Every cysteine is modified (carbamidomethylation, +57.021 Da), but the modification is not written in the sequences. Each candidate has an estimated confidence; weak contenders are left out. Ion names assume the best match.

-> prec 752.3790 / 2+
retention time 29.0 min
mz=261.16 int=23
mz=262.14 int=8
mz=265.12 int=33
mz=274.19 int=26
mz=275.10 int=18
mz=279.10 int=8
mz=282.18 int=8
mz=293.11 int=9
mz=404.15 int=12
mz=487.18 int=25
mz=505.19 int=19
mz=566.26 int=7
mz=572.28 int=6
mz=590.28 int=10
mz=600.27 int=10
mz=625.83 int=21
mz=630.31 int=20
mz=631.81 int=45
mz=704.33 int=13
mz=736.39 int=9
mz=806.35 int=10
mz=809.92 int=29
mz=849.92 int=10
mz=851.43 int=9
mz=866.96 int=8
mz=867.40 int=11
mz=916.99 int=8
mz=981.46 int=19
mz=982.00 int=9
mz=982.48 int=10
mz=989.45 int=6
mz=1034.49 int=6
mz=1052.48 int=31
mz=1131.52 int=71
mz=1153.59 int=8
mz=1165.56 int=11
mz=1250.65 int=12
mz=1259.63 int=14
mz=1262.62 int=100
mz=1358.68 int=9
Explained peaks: 274.19 [y2], 282.18 [internal-PLA], 631.81 [y10(2+)], 704.33 [y5], 867.40 [y6], 1052.48 [y8], 1165.56 [y9], 1262.62 [y10]
Interpretation: LQPLANYWEDVR
P(correct): 90%
Next best: -
PTMs: none; Molecular formula: C69H102N18O20; Calculated monoisotopic mass: 1502.7518 Da; Matched intensity: 34%; Bond coverage: 6 of 11; Precursor neutral mass: 1502.743 Da; Order taken from the database: L1-Q2, A5-N6, W8-D10, V11-R12

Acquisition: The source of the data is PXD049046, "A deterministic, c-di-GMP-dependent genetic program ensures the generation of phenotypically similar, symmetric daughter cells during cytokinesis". The specimen is from Myxococcus xanthus. Conditions of this sample: material: cells; treatment: biotin 100 µM and cephalexin 35 µg/ml; time: 4 h; medium: 1% CTT liquid medium; extract: streptavidin enrichment of biotinylated proteins, on-bead tryptic digest. Digestion: trypsin. Acquired on Orbitrap Exploris 480 with HCD.